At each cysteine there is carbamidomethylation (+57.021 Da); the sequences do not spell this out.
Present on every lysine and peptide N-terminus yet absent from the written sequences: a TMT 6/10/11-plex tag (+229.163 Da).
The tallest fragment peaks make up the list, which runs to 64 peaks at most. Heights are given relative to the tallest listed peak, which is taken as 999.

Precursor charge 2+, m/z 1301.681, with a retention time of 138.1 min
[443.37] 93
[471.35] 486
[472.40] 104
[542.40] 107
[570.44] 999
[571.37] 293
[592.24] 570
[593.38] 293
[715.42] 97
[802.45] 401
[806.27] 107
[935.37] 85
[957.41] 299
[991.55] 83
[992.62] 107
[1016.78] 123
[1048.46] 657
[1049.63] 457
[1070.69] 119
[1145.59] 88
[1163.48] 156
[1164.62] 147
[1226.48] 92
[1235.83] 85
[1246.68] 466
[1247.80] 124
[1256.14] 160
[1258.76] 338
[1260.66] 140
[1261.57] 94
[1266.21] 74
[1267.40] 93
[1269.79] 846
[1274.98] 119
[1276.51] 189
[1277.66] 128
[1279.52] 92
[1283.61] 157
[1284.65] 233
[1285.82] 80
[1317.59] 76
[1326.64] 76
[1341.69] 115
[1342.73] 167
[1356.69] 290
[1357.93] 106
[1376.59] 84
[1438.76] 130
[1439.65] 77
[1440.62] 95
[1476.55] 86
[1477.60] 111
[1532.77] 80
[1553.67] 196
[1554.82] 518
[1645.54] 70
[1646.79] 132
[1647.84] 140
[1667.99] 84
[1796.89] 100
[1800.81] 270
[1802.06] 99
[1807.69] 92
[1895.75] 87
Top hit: QLVPQCGLTVIDLEVDGTCVR isolated at M+1 - probable
Molecular formula: C108[13C]4H190N29[15N]O36S2
Explained intensity: 45%
Measured neutral mass: 2601.347 Da (M+1 peak)
Order taken from the database: Q1-L2, P4-C6, G7-L8, V15-D16, G17-R21
Assignments: 570.44 (b3); 1048.46 (y9); 592.24 (y5); 471.35 (b2); 1049.63 (y9 iso1); 593.38 (y5 iso1); 571.37 (b3 iso1); 1553.67 (b12); 1276.51 (y11); 1163.48 (y10); 1647.84 (y15 iso1); 1646.79 (y15); 1438.76 (b11); 1277.66 (y11 iso1); 1016.78 (y18++); 542.40 (a3); 806.27 (y7); 472.40 (b2 iso1); 443.37 (a2); 1226.48 (b9); 1476.55 (y13); 935.37 (y8); 1439.65 (b11 iso1)

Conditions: In terms of species, the sample is from Mus musculus. The sample: strain: C57BL/6J background; material: hippocampus; time: postnatal day 20; extract: total proteome (phospho-enrichment flow-through), high-pH reversed-phase fraction; tmt mix: 5 control and 5 Ndr1/2 double knockout hippocampi; fraction: high-pH fraction 4. The protease used was trypsin. The peptide ions were fragmented by CID; the mass spectrometer was Orbitrap Eclipse. Low-resolution MS/MS; allow 0.5 m/z on fragment masses.